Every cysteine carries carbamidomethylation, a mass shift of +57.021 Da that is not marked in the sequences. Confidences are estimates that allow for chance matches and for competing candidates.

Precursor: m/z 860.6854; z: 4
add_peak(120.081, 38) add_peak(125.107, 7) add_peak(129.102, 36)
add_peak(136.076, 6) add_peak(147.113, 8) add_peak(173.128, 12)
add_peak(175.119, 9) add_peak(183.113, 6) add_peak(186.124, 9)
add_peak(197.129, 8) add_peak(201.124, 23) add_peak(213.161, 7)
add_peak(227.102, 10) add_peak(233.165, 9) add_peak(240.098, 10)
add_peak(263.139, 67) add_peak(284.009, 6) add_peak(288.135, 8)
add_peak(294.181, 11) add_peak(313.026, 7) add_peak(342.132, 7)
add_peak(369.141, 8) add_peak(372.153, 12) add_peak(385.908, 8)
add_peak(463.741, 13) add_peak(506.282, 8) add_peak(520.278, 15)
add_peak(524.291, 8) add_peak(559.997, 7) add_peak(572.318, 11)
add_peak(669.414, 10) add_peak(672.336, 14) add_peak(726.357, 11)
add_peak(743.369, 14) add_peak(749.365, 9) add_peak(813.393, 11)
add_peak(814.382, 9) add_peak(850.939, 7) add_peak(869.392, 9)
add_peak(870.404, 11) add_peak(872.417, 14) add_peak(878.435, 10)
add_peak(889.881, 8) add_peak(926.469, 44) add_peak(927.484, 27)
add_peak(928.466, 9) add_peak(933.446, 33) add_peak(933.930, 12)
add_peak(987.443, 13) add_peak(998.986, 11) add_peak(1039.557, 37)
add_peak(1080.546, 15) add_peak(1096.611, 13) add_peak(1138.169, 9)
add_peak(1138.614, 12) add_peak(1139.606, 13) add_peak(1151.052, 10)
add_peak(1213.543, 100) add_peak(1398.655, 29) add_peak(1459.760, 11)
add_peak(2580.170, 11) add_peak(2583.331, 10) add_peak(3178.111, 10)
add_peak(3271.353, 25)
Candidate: LSGSARPQELVGTFIQQEVGKPEDEASGSFFK with an M+1 precursor
How sure: 90%
Close rivals: none
PTMs: none
Elemental formula: C152H236N40O51
Intensity explained: 52%
Bonds covered: 14 of 31
Taxon: Homo sapiens
Order taken from the database: L1-S2, G3-R6, P7-E9, G12-E18, G20-K21, P22-E23, S27-F30
Labelled peaks:
add_peak(120.081, 38) [Imm-F] add_peak(125.107, 7) [?] add_peak(129.102, 36) [y1-18]
add_peak(136.076, 6) [?] add_peak(147.113, 8) [y1] add_peak(173.128, 12) [a2]
add_peak(175.119, 9) [?] add_peak(183.113, 6) [b2-18] add_peak(186.124, 9) [internal-GK]
add_peak(197.129, 8) [?] add_peak(201.124, 23) [b2] add_peak(213.161, 7) [internal-LV]
add_peak(227.102, 10) [internal-PE] add_peak(233.165, 9) [?] add_peak(240.098, 10) [?]
add_peak(263.139, 67) [?] add_peak(284.009, 6) [?] add_peak(288.135, 8) [?]
add_peak(294.181, 11) [y2] add_peak(313.026, 7) [?] add_peak(342.132, 7) [internal-PED]
add_peak(369.141, 8) [?] add_peak(372.153, 12) [?] add_peak(385.908, 8) [?]
add_peak(463.741, 13) [b9(2+)] add_peak(506.282, 8) [?] add_peak(520.278, 15) [b10(2+)]
add_peak(524.291, 8) [?] add_peak(559.997, 7) [?] add_peak(572.318, 11) [b6]
add_peak(669.414, 10) [?] add_peak(672.336, 14) [y6] add_peak(726.357, 11) [?]
add_peak(743.369, 14) [y7] add_peak(749.365, 9) [y14(2+)] add_peak(813.393, 11) [?]
add_peak(814.382, 9) [?] add_peak(850.939, 7) [?] add_peak(869.392, 9) [y16-17(2+)]
add_peak(870.404, 11) [?] add_peak(872.417, 14) [y8] add_peak(878.435, 10) [?]
add_peak(889.881, 8) [?] add_peak(926.469, 44) [b9] add_peak(927.484, 27) [?]
add_peak(928.466, 9) [?] add_peak(933.446, 33) [?] add_peak(933.930, 12) [?]
add_peak(987.443, 13) [y9] add_peak(998.986, 11) [?] add_peak(1039.557, 37) [b10]
add_peak(1080.546, 15) [?] add_peak(1096.611, 13) [?] add_peak(1138.169, 9) [?]
add_peak(1138.614, 12) [b11] add_peak(1139.606, 13) [?] add_peak(1151.052, 10) [y21(2+)]
add_peak(1213.543, 100) [y11] add_peak(1398.655, 29) [y13] add_peak(1459.760, 11) [?]
add_peak(2580.170, 11) [?] add_peak(2583.331, 10) [?] add_peak(3178.111, 10) [?]
add_peak(3271.353, 25) [?]

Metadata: In terms of species, the sample is from Homo sapiens. Protease for the digest: trypsin. For these spectra the fragmentation method was HCD.